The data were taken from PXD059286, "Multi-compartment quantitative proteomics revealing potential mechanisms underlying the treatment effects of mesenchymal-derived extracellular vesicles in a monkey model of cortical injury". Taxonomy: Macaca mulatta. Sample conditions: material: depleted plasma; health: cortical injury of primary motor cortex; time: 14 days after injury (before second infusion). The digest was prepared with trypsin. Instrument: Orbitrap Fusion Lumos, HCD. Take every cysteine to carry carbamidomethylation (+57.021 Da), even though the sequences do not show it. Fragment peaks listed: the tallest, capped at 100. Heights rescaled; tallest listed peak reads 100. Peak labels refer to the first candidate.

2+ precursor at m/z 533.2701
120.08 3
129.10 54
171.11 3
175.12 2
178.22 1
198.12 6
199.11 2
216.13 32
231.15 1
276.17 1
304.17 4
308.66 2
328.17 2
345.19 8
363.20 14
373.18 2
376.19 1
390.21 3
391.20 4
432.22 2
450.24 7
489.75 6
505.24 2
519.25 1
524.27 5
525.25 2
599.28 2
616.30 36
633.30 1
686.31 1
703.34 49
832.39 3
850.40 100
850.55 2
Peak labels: 175.12 (y(1)); 276.17 (y(2)); 390.21 (y(3)); 519.25 (y(4)); 616.30 (y(5)); 308.66 (y(5)++); 703.34 (y(6)); 850.40 (y(7)); 489.75 (y(8)++); 216.13 (b(2)); 363.20 (b(3)); 450.24 (b(4)); 373.18 (y(3)-NH3); 599.28 (y(5)-NH3); 686.31 (y(6)-NH3); 832.39 (y(7)-H2O); 198.12 (b(2)-H2O); 199.11 (b(2)-NH3); 345.19 (b(3)-H2O); 432.22 (b(4)-H2O); 524.27 (precursor-H2O++); 120.08 (immonium F)
Peptide matches:
1. SKFSPENTR | 0.99
Modifications: none
Molecular formula: C45H72N14O16
Calculated monoisotopic mass: 1064.5251 Da
Explained intensity: 79%
Bonds covered: 8 of 8
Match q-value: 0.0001
Order taken from the database: none